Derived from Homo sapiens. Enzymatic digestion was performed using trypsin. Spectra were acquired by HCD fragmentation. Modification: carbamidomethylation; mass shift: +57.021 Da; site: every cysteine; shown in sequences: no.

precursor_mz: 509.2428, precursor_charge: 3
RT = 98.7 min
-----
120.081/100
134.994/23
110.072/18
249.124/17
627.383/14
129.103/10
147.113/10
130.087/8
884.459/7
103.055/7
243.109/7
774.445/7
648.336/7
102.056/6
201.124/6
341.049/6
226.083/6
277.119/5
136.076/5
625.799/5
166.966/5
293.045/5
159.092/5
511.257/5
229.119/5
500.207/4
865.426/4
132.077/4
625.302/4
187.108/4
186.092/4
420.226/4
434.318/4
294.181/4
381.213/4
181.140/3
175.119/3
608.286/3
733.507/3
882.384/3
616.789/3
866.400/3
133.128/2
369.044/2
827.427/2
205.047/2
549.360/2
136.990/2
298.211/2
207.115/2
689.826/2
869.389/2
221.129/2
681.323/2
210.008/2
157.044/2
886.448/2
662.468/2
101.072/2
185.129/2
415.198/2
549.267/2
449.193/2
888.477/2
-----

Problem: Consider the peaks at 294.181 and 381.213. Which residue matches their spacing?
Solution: Subtraction gives 87.032, which matches the residue mass of serine (S) (87.032).

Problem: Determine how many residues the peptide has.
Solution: It contains 14 residues.

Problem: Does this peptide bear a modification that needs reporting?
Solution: No.

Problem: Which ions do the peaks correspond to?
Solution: 147.11 (y1); 294.18 (y2); 381.21 (y3); 827.43 (y7); 884.46 (y8); 511.26 (y9^2); 625.30 (y12^2); 689.83 (y13^2); 277.12 (b2); 129.10 (y1-H2O); 130.09 (y1-NH3); 616.79 (y12-NH3^2); 681.32 (y13-NH3^2); 249.12 (a2); 102.06 (immonium E); 110.07 (immonium H); 120.08 (immonium F); 625.80 (y12^2 isotope)

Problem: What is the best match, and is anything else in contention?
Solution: FENGGHGGFLESFK, 99%

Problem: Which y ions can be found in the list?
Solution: y1, y2, y3, y7, y8, y9, y12 and y13.

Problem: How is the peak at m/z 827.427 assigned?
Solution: The signal at m/z 827.427 is annotated y7: the last 7 residues (GFLESFK), charge 1+.

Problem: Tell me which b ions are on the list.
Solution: b2.

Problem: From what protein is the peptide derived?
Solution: Rap1 GTPase-activating protein 2 (RAP1GAP2, Q684P5), residues 485 to 498.